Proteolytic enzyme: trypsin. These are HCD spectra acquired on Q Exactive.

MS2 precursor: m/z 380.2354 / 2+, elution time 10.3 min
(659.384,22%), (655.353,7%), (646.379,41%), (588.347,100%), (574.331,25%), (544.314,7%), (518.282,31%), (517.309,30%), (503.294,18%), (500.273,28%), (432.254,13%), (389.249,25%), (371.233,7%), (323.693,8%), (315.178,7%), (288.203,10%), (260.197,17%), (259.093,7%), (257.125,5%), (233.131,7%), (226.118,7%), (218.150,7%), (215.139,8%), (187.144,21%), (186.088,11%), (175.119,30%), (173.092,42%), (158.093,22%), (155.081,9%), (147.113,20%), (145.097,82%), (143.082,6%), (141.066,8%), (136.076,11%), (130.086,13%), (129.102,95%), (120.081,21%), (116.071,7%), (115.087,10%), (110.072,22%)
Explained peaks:
* 147.113 = y1 +K
* 260.197 = y2 +L
* 646.379 = y6
* 323.693 = y6++
* 215.139 = b2 +LT
* 371.233 = b4 +GV
* 500.273 = b5 +E
* 129.102 = y1-H2O
* 130.086 = y1-NH3
* 315.178 = y6-NH3++
* 187.144 = a2
Possible identities:
#1 LTGVELK | doubtful
#2 LTGIDLK | doubtful
#3 LTGEVLK | doubtful
The fragments do not clearly separate these candidates.
Likely also present: TAAQTLR (2+, m/z 380.72): b2 173.092, y1 175.119, y2 288.203, y3 389.249, y4 517.309, y5 588.347, y6 659.384